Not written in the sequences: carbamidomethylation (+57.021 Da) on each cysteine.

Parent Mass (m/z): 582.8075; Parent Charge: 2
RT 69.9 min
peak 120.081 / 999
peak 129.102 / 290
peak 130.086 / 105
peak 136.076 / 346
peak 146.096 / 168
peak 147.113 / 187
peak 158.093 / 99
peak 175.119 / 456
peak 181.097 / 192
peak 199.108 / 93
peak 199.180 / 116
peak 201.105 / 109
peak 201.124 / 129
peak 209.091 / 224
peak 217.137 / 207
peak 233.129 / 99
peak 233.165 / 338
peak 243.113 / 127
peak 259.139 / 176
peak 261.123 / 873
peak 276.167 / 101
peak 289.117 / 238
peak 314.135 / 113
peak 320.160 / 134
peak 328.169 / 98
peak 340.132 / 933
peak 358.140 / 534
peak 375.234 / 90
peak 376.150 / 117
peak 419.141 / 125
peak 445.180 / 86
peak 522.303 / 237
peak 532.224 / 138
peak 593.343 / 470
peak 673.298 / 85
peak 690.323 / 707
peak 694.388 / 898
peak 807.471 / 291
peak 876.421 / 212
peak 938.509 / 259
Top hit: EPMLTAFVTR, near certain
Molecular formula: C52H85N13O15S
Monoisotopic mass: 1163.6009 Da
Error: -0.4 ppm
Matched intensity: 55%
Backbone bonds with an ion: 8 of 9
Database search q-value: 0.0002
Protein's organism: Treponema denticola
Observed mass: 1163.600 Da
Order taken from the database: E1-P2
Fragment ions: F immonium 120.081 | b3-18 340.132 | y6 694.388 | b3 358.140 | y5 593.343 | y1 175.119 | y7 807.471 | y8 938.509 | y4 522.303 | b2-18 209.091 | y2-17 259.139 | int. TAF 320.160 | int. VT 201.124 | y2 276.167 | y1-17 158.093 | a2 199.108 | y3 375.234

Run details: Material from Treponema denticola ATCC 35405 was analysed. Recorded for this sample: strain: ATCC 35405. Digestion was done with trypsin. Analysis was carried out on Q Exactive.